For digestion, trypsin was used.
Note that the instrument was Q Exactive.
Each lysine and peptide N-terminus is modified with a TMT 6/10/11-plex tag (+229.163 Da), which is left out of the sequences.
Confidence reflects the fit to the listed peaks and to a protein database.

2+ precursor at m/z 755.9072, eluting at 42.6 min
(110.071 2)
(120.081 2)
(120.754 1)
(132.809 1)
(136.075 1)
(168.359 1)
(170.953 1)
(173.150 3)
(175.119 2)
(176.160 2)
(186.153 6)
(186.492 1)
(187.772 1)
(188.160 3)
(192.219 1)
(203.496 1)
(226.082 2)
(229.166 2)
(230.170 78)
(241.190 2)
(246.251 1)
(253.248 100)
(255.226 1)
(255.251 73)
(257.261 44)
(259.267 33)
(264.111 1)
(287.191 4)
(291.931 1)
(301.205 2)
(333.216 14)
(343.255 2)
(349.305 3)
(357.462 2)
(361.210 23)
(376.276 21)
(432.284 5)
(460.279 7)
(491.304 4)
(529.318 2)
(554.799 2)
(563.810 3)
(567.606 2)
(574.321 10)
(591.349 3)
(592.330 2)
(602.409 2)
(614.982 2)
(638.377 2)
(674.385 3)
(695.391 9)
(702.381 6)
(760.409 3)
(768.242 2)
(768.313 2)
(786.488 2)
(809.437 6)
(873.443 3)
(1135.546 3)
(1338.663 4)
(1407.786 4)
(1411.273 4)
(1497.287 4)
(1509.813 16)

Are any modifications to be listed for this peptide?
None to report.

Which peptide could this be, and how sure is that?
MVNQNGFDK [almost certain]

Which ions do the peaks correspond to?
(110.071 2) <n/a>
(120.081 2) <immonium F>
(120.754 1) <n/a>
(132.809 1) <n/a>
(136.075 1) <n/a>
(168.359 1) <n/a>
(170.953 1) <n/a>
(173.150 3) <n/a>
(175.119 2) <n/a>
(176.160 2) <n/a>
(186.153 6) <n/a>
(186.492 1) <n/a>
(187.772 1) <n/a>
(188.160 3) <n/a>
(192.219 1) <n/a>
(203.496 1) <n/a>
(226.082 2) <n/a>
(229.166 2) <n/a>
(230.170 78) <cleaved tag>
(241.190 2) <n/a>
(246.251 1) <n/a>
(253.248 100) <n/a>
(255.226 1) <n/a>
(255.251 73) <n/a>
(257.261 44) <n/a>
(259.267 33) <n/a>
(264.111 1) <n/a>
(287.191 4) <n/a>
(291.931 1) <n/a>
(301.205 2) <n/a>
(333.216 14) <a1+>
(343.255 2) <n/a>
(349.305 3) <n/a>
(357.462 2) <n/a>
(361.210 23) <b1+>
(376.276 21) <y1+>
(432.284 5) <a2+>
(460.279 7) <b2+>
(491.304 4) <y2+>
(529.318 2) <n/a>
(554.799 2) <n/a>
(563.810 3) <n/a>
(567.606 2) <n/a>
(574.321 10) <b3+>
(591.349 3) <n/a>
(592.330 2) <n/a>
(602.409 2) <n/a>
(614.982 2) <n/a>
(638.377 2) <y3+>
(674.385 3) <a4+>
(695.391 9) <y4+>
(702.381 6) <b4+>
(760.409 3) <n/a>
(768.242 2) <n/a>
(768.313 2) <n/a>
(786.488 2) <n/a>
(809.437 6) <y5+>
(873.443 3) <b6+>
(1135.546 3) <b8+>
(1338.663 4) <n/a>
(1407.786 4) <n/a>
(1411.273 4) <n/a>
(1497.287 4) <n/a>
(1509.813 16) <n/a>

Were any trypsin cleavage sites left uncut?
No, none.

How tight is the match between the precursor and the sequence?
The m/z calculates to 755.9080, so the error is -1.1 ppm.